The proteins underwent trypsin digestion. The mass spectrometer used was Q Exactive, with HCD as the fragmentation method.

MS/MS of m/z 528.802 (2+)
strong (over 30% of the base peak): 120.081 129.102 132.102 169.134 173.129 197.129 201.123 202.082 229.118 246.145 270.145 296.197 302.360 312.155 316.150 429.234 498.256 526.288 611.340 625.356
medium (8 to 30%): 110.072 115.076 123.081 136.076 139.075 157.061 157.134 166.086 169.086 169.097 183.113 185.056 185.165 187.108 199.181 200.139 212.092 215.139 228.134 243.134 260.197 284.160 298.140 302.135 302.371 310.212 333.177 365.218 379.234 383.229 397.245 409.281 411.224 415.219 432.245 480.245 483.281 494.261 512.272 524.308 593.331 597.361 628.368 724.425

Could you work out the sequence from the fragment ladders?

The precursor has m/z 528.802 and charge 2+, which gives a neutral mass of 1055.589 Da.

y-ion ladder, read starting at the C-terminus, from H2O plus a proton (19.018):
y1 132.102: +113.084 = L/I
y2 246.145: +114.043 = N
y3 333.177: +87.032 = S
y4 432.245: +99.068 = V
y6 628.368: +196.123 = a gap that may be P + V (this step gives no order)
Final y -> MH+: 428.23 = an unresolved gap

b series, N-terminal end first, starting from the mass of a proton (1.007):
b2 201.123: +200.116 = a gap that may be L/I + S, or T + V (this step gives no order)
b4 429.234: +228.111 = a gap that may be D + L/I, or E + V, or M + P (this step gives no order)
b5 526.288: +97.054 = P
b6 625.356: +99.068 = V
b7 724.425: +99.069 = V
From the last b ion to the whole peptide (MH+, less water): 314.16 = a gap that may be K + W (this step gives no order)

Sequence with mass gaps: [200.116 Da][228.111 Da]PVVSNL. Leu and Ile weigh the same, so both are written L.

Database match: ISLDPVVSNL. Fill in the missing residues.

- IS: calculated 200.116, observed 200.116
- LD: calculated 228.111, observed 228.111
Whole peptide: calculated 1055.586 Da, measured 1055.589.

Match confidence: very high, 99%
Peak assignments:
| m/z | ion |
|---|---|
| 296.197 | b3-H2O |
| 197.129 | PV internal |
| 625.356 | b6 |
| 201.123 | b2 |
| 202.082 | SN internal |
| 316.150 | y3-NH3 |
| 429.234 | b4 |
| 132.102 | y1 |
| 173.129 | a2 |
| 229.118 | y2-NH3 |
| 169.134 | PV-CO internal |
| 246.145 | y2 |
| 611.340 | y6-NH3 |
| 312.155 | DPV internal |
| 526.288 | b5 |
| 187.108 | VS internal |
| 411.224 | b4-H2O |
| 415.219 | y4-NH3 |
| 724.425 | b7 |
| 333.177 | y3 |
| 383.229 | PVVS internal |
| 628.368 | y6 |
| 183.113 | b2-H2O |
| 228.134 | y2-H2O |
| 169.097 | VS-H2O internal |
| 432.245 | y4 |
| 597.361 | a6 |